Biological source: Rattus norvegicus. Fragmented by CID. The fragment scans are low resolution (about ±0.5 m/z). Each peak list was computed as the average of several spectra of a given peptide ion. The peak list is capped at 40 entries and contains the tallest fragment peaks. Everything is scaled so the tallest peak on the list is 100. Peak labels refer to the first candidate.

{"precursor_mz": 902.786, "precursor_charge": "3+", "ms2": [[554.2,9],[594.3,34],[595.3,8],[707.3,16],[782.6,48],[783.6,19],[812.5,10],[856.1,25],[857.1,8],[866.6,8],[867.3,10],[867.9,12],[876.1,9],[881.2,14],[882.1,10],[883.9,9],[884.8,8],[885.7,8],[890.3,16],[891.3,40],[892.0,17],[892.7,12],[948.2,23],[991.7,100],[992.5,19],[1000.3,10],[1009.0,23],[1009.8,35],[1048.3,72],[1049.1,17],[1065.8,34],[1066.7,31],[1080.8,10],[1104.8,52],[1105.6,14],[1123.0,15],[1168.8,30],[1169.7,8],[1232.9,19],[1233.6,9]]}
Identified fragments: 856.1 y14^2, 891.3 y15^2, 948.2 y16^2, 991.7 y17^2, 1048.3 y18^2, 1104.8 y19^2, 1168.8 y20^2, 1232.9 y22^2, 1009.0 b18^2, 594.3 b6-H2O, 812.5 b8 or y13^2
Top candidate: ELGAQLLSLASYEEEHFVANMLNK
Est. probability: 0.90
PTMs: none
Molecular formula: C120H188N30O39S
Theoretical neutral mass: 2705.3371 Da
Matched intensity: 49%
Backbone bonds with an ion: 9 of 23
Protein: C-type mannose receptor 2 (Mrc2, Q4TU93)
Residues: 705-728
Protein's organism: Rattus norvegicus